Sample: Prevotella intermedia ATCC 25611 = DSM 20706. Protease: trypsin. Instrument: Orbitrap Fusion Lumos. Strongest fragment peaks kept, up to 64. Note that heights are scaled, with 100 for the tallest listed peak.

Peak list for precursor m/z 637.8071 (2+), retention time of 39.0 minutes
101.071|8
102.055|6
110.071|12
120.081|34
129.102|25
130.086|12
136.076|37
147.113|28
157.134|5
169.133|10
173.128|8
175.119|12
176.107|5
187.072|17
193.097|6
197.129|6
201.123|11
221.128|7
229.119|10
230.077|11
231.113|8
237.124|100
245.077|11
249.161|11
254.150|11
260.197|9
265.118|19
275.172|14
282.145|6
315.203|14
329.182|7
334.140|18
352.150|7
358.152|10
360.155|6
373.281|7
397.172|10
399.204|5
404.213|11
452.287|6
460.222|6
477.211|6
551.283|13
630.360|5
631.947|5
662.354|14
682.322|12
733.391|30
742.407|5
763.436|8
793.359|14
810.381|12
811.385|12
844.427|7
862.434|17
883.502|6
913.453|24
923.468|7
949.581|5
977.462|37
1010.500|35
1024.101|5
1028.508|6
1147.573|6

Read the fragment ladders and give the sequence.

A precursor at m/z 637.8071 with charge 2+ means a neutral mass of 1273.600 Da.

y ions in order from the C-terminus, measured from water plus a proton (19.018):
y1 147.113: +128.095 = K
y ion 275.172: +128.059 = perhaps Q, or A + G (order unknown)
y ion 404.213: +129.041 = E
y ion 551.283: +147.070 = F
y ion 682.322: +131.039 = M
y ion 810.381: +128.059 = Q
y ion 923.468: +113.087 = L/I
y ion 1010.500: +87.032 = S
MH+ exceeds the last y ion by 264.11, corresponding to perhaps T + Y (order unknown)

With a proton (1.007) as the starting point, the b ladder from the N-terminus reads:
b2 265.118: +264.111 = perhaps T + Y (order unknown)
b3 352.150: +87.032 = S

Partial sequence: (264.111 Da)SLQMFE(128.059 Da)K. L = Leu or Ile.

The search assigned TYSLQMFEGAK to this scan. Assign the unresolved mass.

264.111 Da is TY, whose residues add up to 264.111.
128.059 Da is GA, whose residues add up to 128.059.
The whole peptide comes to 1273.601 Da, against 1273.600 measured.

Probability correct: 99%
Peak labels:
101.071  Q immonium
102.055  E immonium
120.081  F immonium
129.102  y(1)-18
130.086  y(1)-17
136.076  Y immonium
147.113  y(1)
187.072  int. EG
201.123  y(2)-17
237.124  a(2)
265.118  b(2)
275.172  y(3)
329.182  int. SLQ
334.140  b(3)-18
352.150  b(3)
404.213  y(4)
460.222  int. SLQM
551.283  y(5)
682.322  y(6)
793.359  y(7)-17
810.381  y(7)
923.468  y(8)
1010.500  y(9)